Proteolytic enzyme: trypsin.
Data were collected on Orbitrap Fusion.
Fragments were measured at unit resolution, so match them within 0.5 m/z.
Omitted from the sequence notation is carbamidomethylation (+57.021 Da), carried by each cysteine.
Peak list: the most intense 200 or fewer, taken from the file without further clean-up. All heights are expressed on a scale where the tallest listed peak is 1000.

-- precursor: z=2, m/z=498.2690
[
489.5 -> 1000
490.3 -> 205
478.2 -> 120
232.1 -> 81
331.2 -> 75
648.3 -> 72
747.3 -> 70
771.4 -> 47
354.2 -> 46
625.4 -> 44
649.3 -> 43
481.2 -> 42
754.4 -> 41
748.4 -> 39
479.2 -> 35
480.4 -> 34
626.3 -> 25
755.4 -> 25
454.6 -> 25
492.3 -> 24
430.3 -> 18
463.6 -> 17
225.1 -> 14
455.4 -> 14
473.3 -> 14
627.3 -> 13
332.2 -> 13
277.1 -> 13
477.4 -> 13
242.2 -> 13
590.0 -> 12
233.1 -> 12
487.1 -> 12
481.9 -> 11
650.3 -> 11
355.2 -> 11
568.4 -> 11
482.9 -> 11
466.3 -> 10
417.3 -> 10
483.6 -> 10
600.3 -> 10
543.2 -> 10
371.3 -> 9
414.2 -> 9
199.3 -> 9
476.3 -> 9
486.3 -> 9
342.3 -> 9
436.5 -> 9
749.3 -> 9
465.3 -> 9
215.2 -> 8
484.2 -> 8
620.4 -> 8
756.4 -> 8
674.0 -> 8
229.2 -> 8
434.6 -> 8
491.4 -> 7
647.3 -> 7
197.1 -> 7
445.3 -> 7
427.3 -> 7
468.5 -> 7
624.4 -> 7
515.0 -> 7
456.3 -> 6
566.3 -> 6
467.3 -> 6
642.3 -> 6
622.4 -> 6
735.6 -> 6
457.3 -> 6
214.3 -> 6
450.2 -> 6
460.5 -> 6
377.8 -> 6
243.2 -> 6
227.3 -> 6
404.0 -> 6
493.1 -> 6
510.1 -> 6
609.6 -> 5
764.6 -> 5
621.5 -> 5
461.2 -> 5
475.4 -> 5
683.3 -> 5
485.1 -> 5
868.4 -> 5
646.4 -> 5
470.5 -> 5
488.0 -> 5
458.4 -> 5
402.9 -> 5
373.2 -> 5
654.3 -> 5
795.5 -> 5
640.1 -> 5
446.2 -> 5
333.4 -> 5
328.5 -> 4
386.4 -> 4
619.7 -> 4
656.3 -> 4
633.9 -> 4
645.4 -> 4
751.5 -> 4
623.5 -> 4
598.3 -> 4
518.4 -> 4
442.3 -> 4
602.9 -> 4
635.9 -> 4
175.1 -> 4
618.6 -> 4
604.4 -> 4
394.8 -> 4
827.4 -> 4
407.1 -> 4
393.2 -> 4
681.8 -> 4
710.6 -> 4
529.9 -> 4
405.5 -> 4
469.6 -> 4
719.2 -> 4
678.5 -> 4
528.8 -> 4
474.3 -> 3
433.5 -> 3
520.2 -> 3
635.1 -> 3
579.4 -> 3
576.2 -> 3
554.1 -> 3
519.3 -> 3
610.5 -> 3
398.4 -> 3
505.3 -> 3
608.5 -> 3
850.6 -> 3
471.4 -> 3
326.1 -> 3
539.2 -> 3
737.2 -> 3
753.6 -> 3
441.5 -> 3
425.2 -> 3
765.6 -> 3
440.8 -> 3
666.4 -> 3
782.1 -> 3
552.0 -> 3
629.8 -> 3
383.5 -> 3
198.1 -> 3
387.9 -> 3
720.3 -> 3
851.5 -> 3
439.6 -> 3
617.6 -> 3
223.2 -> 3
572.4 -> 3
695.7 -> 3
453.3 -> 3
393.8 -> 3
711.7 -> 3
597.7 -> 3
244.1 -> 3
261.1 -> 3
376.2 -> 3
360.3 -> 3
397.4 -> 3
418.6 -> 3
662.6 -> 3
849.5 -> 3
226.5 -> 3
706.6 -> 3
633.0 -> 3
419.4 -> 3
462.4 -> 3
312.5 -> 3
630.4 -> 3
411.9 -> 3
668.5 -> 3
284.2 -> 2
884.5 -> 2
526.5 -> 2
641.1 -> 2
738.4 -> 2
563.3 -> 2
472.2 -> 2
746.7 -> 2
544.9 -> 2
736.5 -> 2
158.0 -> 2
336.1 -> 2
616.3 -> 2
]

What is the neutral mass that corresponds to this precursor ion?
994.523 Da, calculated as (m/z − 1.00728) × 2.

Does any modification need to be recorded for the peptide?
The answer is no.

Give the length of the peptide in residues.
It has 8 residues.

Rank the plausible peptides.
QLEFFVGR
Confidence in the match: 99%
Competing matches: n/a

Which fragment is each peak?
232.1 y2
331.2 y3
354.2 b3-NH3
355.2 b3-NH3 isotope
478.2 y4
479.2 y4 isotope
489.5 p-H2O 2+
625.4 y5
648.3 b5-NH3
747.3 b6-NH3
748.4 b6-NH3 isotope
754.4 y6
755.4 y6 isotope

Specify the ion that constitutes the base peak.
The peak at m/z 489.5 comes from p-H2O 2+, that is, the whole peptide after loss of water.

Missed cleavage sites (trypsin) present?
Zero.